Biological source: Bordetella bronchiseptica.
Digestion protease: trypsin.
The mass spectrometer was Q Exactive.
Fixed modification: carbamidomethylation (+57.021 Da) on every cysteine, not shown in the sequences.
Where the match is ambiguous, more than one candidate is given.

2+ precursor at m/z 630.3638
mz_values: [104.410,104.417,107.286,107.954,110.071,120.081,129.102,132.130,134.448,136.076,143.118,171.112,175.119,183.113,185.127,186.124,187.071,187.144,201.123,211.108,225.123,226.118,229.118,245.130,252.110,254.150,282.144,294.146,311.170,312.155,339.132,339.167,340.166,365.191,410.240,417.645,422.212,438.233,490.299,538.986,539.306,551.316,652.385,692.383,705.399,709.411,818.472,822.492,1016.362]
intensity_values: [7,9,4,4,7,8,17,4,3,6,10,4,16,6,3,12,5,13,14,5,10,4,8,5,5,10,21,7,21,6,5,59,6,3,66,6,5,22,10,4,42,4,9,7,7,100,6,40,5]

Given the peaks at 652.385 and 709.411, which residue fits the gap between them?
Here the gap is 57.026, a match for glycine (G) with its residue mass of 57.021.

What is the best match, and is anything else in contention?
[-17.0265]-QLGGVIGIGGHIR (99%)

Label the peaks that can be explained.
Imm-H at 110.07, internal LG-CO at 143.12, internal LG at 171.11, y(1) at 175.12, b(2) at 225.12, internal GGH at 252.11, a(3) at 254.15, b(3) at 282.14, a(4) at 311.17, b(4) at 339.17, internal IGGH at 365.19, a(5) at 410.24, b(5) at 438.23, y(5) at 539.31, b(6) at 551.32, y(6) at 652.39, y(7)-NH3 at 692.38, y(7) at 709.41, y(8) at 822.49